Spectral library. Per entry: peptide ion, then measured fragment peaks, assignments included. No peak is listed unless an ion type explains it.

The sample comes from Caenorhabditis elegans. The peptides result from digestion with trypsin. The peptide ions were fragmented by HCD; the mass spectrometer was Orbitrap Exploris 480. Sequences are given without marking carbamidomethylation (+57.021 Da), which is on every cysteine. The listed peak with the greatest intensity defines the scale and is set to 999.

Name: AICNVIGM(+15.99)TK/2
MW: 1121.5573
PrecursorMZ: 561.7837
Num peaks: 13
129.102 601 y1-H2O
130.085 548 y1-NH3
133.042 479 Imm-C(cam)
147.112 799 y1
157.133 999 a2
185.128 282 b2
248.159 163 y2
388.219 171 y4-CH4SO
452.212 517 y4
565.298 630 y5
664.372 307 y6
778.406 327 y7
938.437 542 y8
Confidence: 99%

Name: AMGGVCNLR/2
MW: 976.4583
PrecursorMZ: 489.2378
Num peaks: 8
175.089 437 a2
175.118 365 y1
203.084 95 b2
288.202 90 y2
562.274 258 y4
661.339 85 y5
775.386 999 y7
906.423 53 y8
Confidence: 99%

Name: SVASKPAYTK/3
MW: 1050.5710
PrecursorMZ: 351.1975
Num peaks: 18
129.102 806 y1-H2O
130.086 54 y1-NH3
136.075 79 Imm-Y
147.112 101 y1
159.112 999 a2
169.097 87 b2-H2O
187.107 146 b2
248.160 47 y2
332.160 62 internal-PAY
345.691 32 y6-NH3^2+
354.205 45 y6^2+
411.223 63 y3
424.239 32 y8-H2O^2+
433.246 169 y8^2+
482.258 43 y4
579.312 494 y5
707.403 67 y6
794.434 31 y7
Confidence: 99%

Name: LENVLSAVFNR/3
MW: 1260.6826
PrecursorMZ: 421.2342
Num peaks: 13
120.080 946 Imm-F
143.118 213 internal-AV-CO
171.113 301 internal-AV
175.118 300 y1
272.132 212 y2-NH3
289.159 262 y2
357.176 639 b3
428.247 386 a4
436.228 999 y3
456.246 341 b4
535.295 540 y4
606.330 216 y5
693.367 739 y6
Confidence: 99%

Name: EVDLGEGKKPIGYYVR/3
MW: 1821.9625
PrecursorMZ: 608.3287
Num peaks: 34
136.075 360 Imm-Y
175.118 132 y1
183.149 130 internal-PI-CO
186.123 303 internal-GK
201.122 999 a2
211.107 249 b2-H2O
211.144 83 internal-PI
229.116 228 b2
257.196 61 internal-KK
314.215 82 internal-GKK
326.134 320 b3-H2O
344.145 152 b3
434.237 143 y7^2+
437.250 63 y3
493.949 164 y13^3+
496.237 71 b5-H2O
498.290 72 y8^2+
518.268 115 b10-H2O^2+
532.286 114 y14^3+
532.623 125 y14^3+ iso1
590.835 244 y10^2+
600.310 88 y4
602.320 469 parent-H2O^3+
655.364 131 y11^2+
657.331 479 y5
683.874 878 y12^2+
740.414 340 y13^2+
770.418 148 y6
789.422 112 y14-NH3^2+
797.928 959 y14^2+
847.469 79 y15^2+
867.467 988 y7
938.477 77 b9-H2O
995.558 231 y8
Confidence: 99%